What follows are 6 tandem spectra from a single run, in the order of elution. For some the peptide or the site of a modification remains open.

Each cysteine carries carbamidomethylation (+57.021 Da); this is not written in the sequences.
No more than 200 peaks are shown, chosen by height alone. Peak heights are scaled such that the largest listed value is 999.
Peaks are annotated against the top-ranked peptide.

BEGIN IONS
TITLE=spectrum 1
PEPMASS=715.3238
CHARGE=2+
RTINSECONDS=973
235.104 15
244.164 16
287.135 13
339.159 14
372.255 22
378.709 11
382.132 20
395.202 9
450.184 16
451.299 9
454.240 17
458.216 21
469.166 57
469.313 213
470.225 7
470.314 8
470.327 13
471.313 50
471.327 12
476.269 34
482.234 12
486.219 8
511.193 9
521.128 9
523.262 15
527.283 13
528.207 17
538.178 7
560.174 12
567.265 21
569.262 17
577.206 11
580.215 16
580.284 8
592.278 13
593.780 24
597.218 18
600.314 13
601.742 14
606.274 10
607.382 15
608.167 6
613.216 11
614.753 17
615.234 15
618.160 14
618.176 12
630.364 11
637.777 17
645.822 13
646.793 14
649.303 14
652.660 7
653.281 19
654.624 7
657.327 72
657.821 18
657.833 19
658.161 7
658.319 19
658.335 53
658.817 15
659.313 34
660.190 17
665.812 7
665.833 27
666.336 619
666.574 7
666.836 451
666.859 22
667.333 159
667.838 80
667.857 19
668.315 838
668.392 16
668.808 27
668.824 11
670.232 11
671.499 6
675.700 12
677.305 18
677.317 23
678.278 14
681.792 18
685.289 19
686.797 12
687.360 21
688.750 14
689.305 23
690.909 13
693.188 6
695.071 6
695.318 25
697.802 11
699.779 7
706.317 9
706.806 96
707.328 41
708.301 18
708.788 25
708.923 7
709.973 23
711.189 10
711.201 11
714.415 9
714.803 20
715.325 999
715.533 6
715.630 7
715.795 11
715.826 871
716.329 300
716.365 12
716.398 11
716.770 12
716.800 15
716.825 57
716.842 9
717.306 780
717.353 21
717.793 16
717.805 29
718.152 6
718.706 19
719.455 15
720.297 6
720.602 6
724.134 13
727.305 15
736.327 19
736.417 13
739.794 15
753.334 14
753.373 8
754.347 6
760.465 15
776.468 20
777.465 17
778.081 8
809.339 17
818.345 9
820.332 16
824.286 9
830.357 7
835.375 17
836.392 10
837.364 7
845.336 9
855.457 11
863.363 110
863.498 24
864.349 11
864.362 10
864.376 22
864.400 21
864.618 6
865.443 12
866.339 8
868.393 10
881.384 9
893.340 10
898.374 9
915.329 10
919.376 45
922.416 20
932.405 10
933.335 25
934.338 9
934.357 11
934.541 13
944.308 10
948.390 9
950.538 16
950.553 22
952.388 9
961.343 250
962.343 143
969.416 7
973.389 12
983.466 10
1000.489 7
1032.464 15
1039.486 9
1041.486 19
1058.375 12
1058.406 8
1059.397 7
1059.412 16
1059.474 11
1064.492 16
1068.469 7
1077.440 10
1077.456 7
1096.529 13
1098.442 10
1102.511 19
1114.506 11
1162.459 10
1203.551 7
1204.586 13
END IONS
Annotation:
ion	m/z
y3	372.255
y4	469.313
y6	719.455
y7	776.468
y8	863.498
y9	950.538
b7	711.189
b8	824.286
b9	961.343
b10	1058.375
y4-18	451.299
b4-98	382.132
b5-98	469.166
b7-98	613.216
b7-18	693.188
b9-98	863.363
b9-17	944.308
a9	933.335
p-98(2+)	666.336
p-18(2+)	706.317
p-17(2+)	706.806
p(2+)	715.325
int. SGLH	395.202
y4 M+1	470.314
p-98(2+) M+1	666.836
p-98(2+) M+2	667.333
p-98(2+) M+3	667.838
y7 M+1	777.465
b9-98 M+1	864.362
a9 M+1	934.338
b9 M+1	962.343
Peptide matches:
1. [Gln->pyro-Glu]-QSNS[Phospho]SSGLHPPKK: low, 60%
2. [Gln->pyro-Glu]-QS[Phospho]NSSSGLHPPKK: very low, 35%
The fragments leave the site open.

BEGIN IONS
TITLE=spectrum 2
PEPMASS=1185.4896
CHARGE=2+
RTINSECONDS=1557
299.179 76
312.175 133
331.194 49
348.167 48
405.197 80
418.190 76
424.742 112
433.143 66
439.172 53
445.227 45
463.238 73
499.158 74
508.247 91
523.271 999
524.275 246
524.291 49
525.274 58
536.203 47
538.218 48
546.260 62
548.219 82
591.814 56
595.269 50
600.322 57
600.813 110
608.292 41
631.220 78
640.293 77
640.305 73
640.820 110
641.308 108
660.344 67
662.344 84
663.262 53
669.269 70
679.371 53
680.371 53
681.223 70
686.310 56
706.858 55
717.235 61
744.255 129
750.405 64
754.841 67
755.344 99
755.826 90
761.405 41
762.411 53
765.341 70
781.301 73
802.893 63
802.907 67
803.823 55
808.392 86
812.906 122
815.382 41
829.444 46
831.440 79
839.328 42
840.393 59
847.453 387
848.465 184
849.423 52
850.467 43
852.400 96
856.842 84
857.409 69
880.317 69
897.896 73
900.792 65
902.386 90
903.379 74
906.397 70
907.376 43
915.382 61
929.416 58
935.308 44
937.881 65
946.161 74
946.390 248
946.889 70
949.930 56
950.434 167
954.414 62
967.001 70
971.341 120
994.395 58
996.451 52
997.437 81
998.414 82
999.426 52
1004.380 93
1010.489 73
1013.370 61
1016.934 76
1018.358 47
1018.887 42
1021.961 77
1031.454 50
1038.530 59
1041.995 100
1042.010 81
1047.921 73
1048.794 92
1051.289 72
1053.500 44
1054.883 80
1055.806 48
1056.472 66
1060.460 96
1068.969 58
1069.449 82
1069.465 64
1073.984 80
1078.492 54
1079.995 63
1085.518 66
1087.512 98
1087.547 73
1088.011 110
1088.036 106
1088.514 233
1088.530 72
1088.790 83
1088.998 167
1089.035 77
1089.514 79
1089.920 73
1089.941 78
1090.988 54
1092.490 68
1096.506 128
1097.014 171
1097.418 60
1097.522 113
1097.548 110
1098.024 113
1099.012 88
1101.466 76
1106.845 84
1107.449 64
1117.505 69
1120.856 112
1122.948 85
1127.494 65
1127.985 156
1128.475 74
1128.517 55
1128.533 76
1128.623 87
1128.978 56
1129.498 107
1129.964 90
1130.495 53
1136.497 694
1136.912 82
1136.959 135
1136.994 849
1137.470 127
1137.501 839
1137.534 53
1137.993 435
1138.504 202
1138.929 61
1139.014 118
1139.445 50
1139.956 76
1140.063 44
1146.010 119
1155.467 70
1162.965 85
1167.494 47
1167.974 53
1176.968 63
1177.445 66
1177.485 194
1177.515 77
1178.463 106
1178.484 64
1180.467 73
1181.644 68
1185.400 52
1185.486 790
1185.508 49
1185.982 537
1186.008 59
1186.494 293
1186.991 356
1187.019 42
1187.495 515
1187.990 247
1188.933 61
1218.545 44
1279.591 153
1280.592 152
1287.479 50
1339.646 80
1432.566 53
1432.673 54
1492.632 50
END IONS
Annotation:
ion	m/z
y2	312.175
y4	523.271
y5	679.371
y6	750.405
y7	847.453
y9	1085.518
y11	1279.591
y11(2+)	640.305
y16(2+)	906.397
y5-17	662.344
y8-18	996.451
y8-17	997.437
y11-98	1181.644
y13-18(2+)	754.841
y16-98(2+)	857.409
y16-17(2+)	897.896
y18-98(2+)	998.414
b19-17(2+)	1089.920
p-98(2+)	1136.497
p-17(2+)	1176.968
p(2+)	1185.486
int. PPAS[Phospho]	433.143
y4 M+1	524.275
y4 M+2	525.274
y13-18(2+) M+1	755.344
p-98(2+) M+1	1136.994
p-98(2+) M+2	1137.501
p-98(2+) M+3	1137.993
p(2+) M+1	1185.982
y11 M+1	1280.592
Peptide matches:
1. YIS[Phospho]DGVECSPPAS[Phospho]PARPNHR: low, 50%
2. YISDGVECS[Phospho]PPAS[Phospho]PARPNHR: very low, 35%
The fragments leave the site open.

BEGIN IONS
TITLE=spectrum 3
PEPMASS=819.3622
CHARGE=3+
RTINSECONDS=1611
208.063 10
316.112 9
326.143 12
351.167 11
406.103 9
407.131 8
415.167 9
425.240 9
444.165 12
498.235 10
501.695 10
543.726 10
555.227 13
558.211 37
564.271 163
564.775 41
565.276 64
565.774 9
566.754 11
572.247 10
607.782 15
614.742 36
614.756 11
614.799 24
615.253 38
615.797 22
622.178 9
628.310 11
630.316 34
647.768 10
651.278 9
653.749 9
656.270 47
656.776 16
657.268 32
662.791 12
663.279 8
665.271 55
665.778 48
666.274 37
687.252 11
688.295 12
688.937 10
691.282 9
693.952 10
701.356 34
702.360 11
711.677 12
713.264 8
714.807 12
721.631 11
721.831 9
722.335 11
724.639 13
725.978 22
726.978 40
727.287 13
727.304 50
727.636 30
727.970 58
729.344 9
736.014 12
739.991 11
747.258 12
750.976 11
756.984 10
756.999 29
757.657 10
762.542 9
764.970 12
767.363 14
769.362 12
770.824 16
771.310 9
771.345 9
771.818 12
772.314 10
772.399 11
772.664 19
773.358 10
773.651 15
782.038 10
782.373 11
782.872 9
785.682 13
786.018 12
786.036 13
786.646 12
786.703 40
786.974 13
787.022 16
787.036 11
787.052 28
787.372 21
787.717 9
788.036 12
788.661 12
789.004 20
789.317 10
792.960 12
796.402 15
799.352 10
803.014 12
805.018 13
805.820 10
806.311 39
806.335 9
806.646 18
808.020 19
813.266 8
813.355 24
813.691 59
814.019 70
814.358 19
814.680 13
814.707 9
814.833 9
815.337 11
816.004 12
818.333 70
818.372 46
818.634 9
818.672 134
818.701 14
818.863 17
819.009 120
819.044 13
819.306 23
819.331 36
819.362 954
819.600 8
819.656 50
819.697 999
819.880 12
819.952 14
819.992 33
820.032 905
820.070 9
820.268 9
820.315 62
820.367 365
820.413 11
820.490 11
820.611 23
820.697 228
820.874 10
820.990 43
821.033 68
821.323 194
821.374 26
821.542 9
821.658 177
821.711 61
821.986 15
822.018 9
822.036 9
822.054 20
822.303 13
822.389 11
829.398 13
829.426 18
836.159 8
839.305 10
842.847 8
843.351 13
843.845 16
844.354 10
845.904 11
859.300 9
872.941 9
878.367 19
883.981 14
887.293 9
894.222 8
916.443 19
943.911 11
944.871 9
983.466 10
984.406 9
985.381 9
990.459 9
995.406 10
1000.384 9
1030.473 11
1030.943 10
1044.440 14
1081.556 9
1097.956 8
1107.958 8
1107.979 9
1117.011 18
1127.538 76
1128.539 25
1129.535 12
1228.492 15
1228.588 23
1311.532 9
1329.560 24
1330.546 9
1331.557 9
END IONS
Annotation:
ion	m/z
y7	630.316
y8	701.356
y9	772.399
y10	829.426
y11	916.443
y12	1030.473
y13	1127.538
y13(2+)	564.271
y14	1228.588
y14(2+)	614.799
b3	406.103
b5	622.178
b8	887.293
b9	1000.384
b10(2+)	558.211
b11	1228.492
b11(2+)	614.756
b12	1329.560
b12(2+)	665.271
b14(2+)	770.824
b16(2+)	842.847
b17(2+)	878.367
b8-98	789.317
b12-18	1311.532
b12-18(2+)	656.270
b14-98(2+)	721.831
b15-17(2+)	805.820
b23-18(2+)	1097.956
p-98(3+)	786.703
p-18(3+)	813.355
p-17(3+)	813.691
p(3+)	819.362
int. HTS	326.143
y13(2+) M+1	564.775
b12-18(2+) M+1	656.776
b12(2+) M+1	665.778
b12(2+) M+2	666.274
y8 M+1	702.360
b14-98(2+) M+1	722.335
p-98(3+) M+1	787.036
p-98(3+) M+2	787.372
p-17(3+) M+1	814.019
p-17(3+) M+2	814.358
p(3+) M+1	819.697
b16(2+) M+1	843.351
b16(2+) M+2	843.845
b16(2+) M+3	844.354
y13 M+1	1128.539
y13 M+2	1129.535
Peptide matches:
1. S[Phospho]HTSEGAHLDITPNSGAAGNSAGPK: medium, 70%
2. SHTS[Phospho]EGAHLDITPNSGAAGNSAGPK: very low, 20%
The fragments leave the site open.

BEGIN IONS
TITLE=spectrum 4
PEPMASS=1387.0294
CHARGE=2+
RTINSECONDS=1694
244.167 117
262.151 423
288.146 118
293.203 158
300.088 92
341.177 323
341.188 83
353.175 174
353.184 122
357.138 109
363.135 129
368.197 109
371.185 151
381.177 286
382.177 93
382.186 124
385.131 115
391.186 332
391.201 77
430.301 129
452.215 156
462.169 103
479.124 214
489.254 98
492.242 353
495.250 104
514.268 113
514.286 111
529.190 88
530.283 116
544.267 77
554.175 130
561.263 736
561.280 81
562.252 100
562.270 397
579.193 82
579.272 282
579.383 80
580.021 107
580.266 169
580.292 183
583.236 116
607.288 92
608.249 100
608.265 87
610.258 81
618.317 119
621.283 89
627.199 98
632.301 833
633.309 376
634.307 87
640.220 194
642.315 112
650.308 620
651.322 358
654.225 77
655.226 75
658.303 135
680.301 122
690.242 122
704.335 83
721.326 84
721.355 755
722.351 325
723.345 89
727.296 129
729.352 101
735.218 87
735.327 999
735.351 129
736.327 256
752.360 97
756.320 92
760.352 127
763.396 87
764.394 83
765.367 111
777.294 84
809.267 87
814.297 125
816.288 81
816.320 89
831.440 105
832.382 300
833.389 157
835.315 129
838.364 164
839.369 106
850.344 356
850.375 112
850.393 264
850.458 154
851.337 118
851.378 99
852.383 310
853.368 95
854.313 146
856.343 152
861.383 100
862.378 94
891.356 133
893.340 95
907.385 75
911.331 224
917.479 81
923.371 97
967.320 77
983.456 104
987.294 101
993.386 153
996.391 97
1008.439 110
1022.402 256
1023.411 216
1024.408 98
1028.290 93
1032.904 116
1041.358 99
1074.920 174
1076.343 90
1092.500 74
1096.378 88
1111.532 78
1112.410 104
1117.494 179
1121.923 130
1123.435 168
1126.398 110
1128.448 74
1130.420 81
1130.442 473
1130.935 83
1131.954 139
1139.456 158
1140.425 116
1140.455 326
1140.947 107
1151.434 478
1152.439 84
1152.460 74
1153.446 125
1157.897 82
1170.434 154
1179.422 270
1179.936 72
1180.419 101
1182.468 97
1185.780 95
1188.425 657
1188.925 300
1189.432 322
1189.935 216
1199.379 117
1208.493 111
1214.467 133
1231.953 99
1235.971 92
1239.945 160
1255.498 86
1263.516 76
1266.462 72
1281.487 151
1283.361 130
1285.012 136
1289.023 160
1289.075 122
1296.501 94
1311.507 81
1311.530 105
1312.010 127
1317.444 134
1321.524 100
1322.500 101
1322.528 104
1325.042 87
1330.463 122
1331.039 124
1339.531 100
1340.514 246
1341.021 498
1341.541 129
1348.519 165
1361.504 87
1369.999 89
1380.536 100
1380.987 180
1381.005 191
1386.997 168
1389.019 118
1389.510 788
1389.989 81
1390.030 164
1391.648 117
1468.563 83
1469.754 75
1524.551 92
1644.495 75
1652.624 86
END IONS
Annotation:
ion	m/z
y2	262.151
y3	391.186
y4	492.242
y5	621.283
y7	735.327
y8	850.344
y10	1022.402
y11	1151.434
y16	1652.624
y23(2+)	1188.425
b5	495.250
y23-98(2+)	1139.456
y23-18(2+)	1179.422
b4-17	381.177
b6-17	579.272
b7-17	650.308
b8-17	721.355
b9-17	850.393
b4-17 M+1	382.177
y7 M+1	736.327
y10 M+1	1023.411
y10 M+2	1024.408
y11 M+1	1152.439
y23(2+) M+1	1188.925
y23(2+) M+2	1189.432
y23(2+) M+3	1189.935
Peptide matches:
1. QPATPTAAESS[Phospho]EGEGEEGDDGGETESR: low, 50%
2. QPATPTAAES[Phospho]SEGEGEEGDDGGETESR: very low, 35%
The fragments leave the site open.

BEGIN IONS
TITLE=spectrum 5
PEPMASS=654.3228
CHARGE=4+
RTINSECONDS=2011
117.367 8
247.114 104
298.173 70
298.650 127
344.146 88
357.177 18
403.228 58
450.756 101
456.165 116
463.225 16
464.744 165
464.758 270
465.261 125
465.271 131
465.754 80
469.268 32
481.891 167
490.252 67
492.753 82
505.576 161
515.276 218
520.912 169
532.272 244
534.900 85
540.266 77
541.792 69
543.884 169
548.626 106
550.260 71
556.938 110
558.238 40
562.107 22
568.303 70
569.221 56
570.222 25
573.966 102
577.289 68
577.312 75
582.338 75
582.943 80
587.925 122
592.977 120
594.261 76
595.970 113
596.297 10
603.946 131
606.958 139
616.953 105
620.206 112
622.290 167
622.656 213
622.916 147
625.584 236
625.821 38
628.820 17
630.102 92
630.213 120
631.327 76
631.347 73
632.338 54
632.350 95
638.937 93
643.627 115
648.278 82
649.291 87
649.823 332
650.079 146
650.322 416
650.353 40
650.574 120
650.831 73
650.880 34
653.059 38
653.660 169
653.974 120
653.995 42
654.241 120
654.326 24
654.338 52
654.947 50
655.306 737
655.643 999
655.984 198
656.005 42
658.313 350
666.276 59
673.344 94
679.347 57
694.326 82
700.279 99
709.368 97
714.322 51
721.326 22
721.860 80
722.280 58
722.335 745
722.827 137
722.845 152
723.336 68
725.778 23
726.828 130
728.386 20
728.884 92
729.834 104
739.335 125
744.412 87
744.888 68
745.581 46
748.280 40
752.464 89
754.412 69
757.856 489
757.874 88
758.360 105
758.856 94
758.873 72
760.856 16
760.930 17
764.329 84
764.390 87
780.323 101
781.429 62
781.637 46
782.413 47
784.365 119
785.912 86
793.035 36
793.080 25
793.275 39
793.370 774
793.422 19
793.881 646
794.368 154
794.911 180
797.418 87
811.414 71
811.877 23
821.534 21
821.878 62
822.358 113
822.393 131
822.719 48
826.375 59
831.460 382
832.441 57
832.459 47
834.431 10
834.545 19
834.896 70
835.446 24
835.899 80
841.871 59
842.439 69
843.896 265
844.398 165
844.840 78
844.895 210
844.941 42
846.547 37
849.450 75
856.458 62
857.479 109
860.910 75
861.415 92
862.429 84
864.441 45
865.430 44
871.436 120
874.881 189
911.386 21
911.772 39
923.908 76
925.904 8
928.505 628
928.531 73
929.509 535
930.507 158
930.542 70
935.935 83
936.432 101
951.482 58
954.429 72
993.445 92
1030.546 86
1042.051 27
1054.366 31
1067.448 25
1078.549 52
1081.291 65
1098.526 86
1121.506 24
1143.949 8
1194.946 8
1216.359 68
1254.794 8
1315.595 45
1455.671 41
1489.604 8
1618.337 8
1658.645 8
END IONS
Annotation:
ion	m/z
y3	403.228
y4	532.272
y5	631.347
y6	744.412
y7	831.460
y8	928.505
y8(2+)	464.758
y9(2+)	515.276
y13(2+)	650.353
b6	822.358
b11	1315.595
b11(2+)	658.313
b13(2+)	722.335
b13(3+)	481.891
b14(2+)	757.856
b14(3+)	505.576
b15(2+)	793.370
b16(2+)	843.896
b18(2+)	935.935
y10-18(2+)	541.792
y11-18(2+)	577.312
y20-18(2+)	1030.546
b11-18(2+)	649.291
b13-98(2+)	673.344
b15-18(2+)	784.365
b16-98(2+)	794.911
b16-18(2+)	834.896
a6	794.368
p-18(4+)	649.823
p-17(4+)	650.079
p(4+)	654.326
int. PSL	298.173
int. VEQ	357.177
y8(2+) M+1	465.261
b14(2+) M+1	758.360
b14(2+) M+2	758.856
y7 M+1	832.459
b16(2+) M+1	844.398
b16(2+) M+2	844.895
y8 M+1	929.509
y8 M+2	930.507
b18(2+) M+1	936.432
Peptide matches:
1. RNS[Phospho]VERPAEPVAGAATPSLVEQQK: fairly high, 90%

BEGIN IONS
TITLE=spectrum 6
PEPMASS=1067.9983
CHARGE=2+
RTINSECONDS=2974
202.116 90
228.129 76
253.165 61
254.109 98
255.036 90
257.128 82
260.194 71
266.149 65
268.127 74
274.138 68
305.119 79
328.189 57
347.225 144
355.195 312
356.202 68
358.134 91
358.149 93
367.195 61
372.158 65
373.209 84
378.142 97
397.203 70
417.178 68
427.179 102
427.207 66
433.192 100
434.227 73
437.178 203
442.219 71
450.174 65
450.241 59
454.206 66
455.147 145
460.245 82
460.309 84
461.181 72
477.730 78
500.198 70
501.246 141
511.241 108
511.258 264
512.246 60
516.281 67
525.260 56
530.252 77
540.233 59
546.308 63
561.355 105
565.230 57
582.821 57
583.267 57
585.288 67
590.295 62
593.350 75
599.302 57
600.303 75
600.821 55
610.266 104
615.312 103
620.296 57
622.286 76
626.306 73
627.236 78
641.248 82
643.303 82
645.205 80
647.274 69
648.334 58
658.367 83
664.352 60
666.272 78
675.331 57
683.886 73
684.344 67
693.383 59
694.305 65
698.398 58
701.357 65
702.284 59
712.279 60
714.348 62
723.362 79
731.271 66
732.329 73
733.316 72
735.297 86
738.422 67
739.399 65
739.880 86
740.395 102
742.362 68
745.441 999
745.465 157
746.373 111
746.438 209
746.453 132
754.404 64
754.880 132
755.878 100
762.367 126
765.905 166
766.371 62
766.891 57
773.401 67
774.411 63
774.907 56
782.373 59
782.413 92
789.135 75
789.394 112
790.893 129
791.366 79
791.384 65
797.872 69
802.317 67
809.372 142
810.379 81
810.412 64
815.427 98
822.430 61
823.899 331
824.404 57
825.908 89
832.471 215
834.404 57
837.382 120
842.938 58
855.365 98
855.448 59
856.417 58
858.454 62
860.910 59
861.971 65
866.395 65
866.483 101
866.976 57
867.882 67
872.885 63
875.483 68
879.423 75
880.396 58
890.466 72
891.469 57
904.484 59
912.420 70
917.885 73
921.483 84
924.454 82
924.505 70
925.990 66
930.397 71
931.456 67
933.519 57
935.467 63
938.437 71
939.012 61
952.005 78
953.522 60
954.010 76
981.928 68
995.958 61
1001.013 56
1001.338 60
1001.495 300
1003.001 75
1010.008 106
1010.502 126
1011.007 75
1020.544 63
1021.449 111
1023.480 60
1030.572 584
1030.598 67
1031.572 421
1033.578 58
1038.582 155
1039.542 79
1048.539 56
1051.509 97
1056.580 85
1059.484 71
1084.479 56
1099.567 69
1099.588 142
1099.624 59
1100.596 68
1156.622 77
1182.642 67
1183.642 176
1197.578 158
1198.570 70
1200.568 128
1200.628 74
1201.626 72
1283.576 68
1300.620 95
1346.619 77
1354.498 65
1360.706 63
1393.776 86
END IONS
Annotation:
ion	m/z
y2	260.194
y3	347.225
y4	460.309
y5	561.355
y7	745.441
y8	832.471
y9	933.519
y10	1030.572
y11	1197.578
y14(2+)	754.880
b3	274.138
b4	373.209
b5	460.245
b6	627.236
b8	837.382
b9	938.437
y11-98	1099.588
y11-18(2+)	590.295
y12-98	1200.628
y12-98(2+)	600.821
y14-17(2+)	746.373
y15-98(2+)	789.394
y16-18(2+)	872.885
b4-18	355.195
b5-18	442.219
b7-98	626.306
b8-98	739.399
a8	809.372
p-17(2+)	1059.484
int. S[Phospho]PL	378.142
b4-18 M+1	356.202
y7 M+1	746.438
a8 M+1	810.379
y10 M+1	1031.572
y11-98 M+1	1100.596
y12-98 M+1	1201.626
Peptide matches:
1. TATVSS[Phospho]PLTS[Phospho]PTSPSTLSLK: fairly high, 90%
2. TATVS[Phospho]SPLTS[Phospho]PTSPSTLSLK: very low, 10%
The fragments leave the site open.

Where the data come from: The material is from Homo sapiens. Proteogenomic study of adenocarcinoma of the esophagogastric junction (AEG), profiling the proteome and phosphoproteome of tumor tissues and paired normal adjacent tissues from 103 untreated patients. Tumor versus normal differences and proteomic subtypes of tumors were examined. The enzyme used for digestion was trypsin. Data were collected on autoflex.